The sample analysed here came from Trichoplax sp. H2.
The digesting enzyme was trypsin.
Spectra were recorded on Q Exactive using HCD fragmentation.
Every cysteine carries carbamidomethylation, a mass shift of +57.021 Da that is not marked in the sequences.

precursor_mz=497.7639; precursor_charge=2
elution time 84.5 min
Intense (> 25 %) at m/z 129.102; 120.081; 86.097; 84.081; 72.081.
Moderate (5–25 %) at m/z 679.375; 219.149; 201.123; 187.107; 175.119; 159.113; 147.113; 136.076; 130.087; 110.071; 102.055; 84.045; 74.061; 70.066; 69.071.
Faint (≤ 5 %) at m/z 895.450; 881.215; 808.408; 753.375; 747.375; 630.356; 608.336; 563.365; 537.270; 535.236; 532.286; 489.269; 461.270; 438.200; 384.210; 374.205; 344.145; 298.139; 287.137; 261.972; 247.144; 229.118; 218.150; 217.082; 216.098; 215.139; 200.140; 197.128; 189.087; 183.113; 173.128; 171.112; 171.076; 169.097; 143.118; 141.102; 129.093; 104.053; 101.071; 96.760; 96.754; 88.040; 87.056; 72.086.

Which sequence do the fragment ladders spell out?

The precursor, m/z 497.7639 with charge state 2+, has neutral mass 993.513 Da.

For the y series, read from the C-terminus and start from water plus a proton (19.018):
y1 147.113: +128.095 = K
y ion 461.270: +314.157 = possibly K + W, or Q + W
y ion 608.336: +147.066 = F
y ion 679.375: +71.039 = A
y ion 808.408: +129.033 = E
y ion 895.450: +87.042 = S
Last y ion to whole peptide (MH+): 99.07 = V

Partial sequence: VSEAF{314.157}K.

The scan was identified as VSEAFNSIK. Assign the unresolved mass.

314.157 = NSI (calculated 314.159)
Calculated mass 993.513 Da; observed 993.513 Da.

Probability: 0.99
Identified fragments:
- y1 +K, 147.113
- y4 +NSI, 461.270
- y5 +F, 608.336
- y6 +A, 679.375
- y7 +E, 808.408
- y8 +S, 895.450
- b2 +VS, 187.107
- y1-H2O, 129.102
- y1-NH3, 130.087
- b2-H2O, 169.097
- b3-H2O, 298.139
- a2, 159.113
- internal-SI-CO, 173.128
- internal-SI-H2O, 183.113
- internal-SE-CO, 189.087
- internal-SI, 201.123
- internal-SE, 217.082
- imm. V, 72.081
- imm. E-H2O, 84.045
- imm. K-NH3, 84.081
- imm. L/I, 86.097
- imm. N, 87.056
- imm. E, 102.055
- imm. F, 120.081